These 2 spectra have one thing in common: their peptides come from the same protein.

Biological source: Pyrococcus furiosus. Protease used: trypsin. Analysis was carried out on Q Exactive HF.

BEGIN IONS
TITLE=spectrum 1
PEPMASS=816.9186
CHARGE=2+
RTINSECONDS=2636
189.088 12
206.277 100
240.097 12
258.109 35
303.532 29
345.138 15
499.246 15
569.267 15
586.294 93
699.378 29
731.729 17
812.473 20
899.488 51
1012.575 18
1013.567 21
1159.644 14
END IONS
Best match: SEQEFLSLLPENAR, almost certain
What each peak is:
a2: 189.088
EQ-18 internal: 240.097
EQ internal: 258.109
b3: 345.138
y5-17: 569.267
y5: 586.294
y6: 699.378
y8: 899.488
y9: 1012.575
y10: 1159.644

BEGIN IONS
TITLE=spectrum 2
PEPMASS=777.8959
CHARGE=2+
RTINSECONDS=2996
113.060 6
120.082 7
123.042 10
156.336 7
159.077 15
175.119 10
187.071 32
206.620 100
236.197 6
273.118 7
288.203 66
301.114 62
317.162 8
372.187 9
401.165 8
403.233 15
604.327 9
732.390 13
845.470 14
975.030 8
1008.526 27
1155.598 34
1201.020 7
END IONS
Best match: DANVFYLTIDDLR, almost certain
What each peak is:
imm(F): 120.082
a2: 159.077
y1: 175.119
b2: 187.071
a3: 273.118
y2: 288.203
b3: 301.114
y3: 403.233
y6: 732.390
y7: 845.470
y8: 1008.526
y9: 1155.598

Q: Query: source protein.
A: Oxidative cyclase (PF0041, Q8U4N9).

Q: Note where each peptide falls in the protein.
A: DANVFYLTIDDLR (39-51), SEQEFLSLLPENAR (558-571).

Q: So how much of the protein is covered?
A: 27/580 residues (5%).